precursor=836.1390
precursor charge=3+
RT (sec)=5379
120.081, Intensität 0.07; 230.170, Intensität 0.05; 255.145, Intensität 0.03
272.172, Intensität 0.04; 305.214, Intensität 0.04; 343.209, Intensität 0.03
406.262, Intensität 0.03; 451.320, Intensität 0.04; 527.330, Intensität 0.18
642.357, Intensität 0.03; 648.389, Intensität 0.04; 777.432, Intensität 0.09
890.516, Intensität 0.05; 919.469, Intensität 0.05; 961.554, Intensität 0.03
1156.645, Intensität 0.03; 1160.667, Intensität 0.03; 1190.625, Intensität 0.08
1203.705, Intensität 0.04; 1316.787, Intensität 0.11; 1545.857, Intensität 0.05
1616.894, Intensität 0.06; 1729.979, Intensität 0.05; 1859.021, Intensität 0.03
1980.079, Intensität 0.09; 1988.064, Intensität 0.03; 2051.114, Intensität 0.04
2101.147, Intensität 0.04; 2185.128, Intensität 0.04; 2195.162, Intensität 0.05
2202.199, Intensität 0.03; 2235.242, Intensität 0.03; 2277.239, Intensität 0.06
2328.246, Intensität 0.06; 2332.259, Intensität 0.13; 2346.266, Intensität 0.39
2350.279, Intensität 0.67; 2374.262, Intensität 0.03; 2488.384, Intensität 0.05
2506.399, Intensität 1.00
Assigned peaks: y2-17 = 255.145 | y2 = 272.172 | whole tag = 305.214 | y3 = 343.209 | b1 = 406.262 | y5 = 527.330 | y6 = 642.357 | b3 = 648.389 | b4 = 777.432 | b5 = 890.516 | b6 = 961.554 | b8 = 1190.625 | y8 = 1203.705 | y9 = 1316.787 | y11 = 1545.857 | y12 = 1616.894 | y13 = 1729.979 | y14 = 1859.021 | b12 = 1980.079 | y15 = 1988.064 | b13 = 2051.114 | y16 = 2101.147 | b15 = 2235.242 | prec = 2506.399
Leading candidate: (tmtpro)-TLEELANDIK(tmtpro)EDAIAPR
Confidence: firm, 99%
Mods: a TMTpro tag on the N-terminus and a TMTpro tag on K10
Chemical formula: C97[13C]14H186N24[15N]4O36
Theoretical neutral mass: 2505.3936 Da
Precursor mass error: +0.6 ppm
Bond coverage: 13 of 16
Order taken from the database: N7-D8, K10-E11, P16-R17

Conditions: The sample material stems from Rattus norvegicus. Cleaved with trypsin. Data acquired on Q Exactive HF.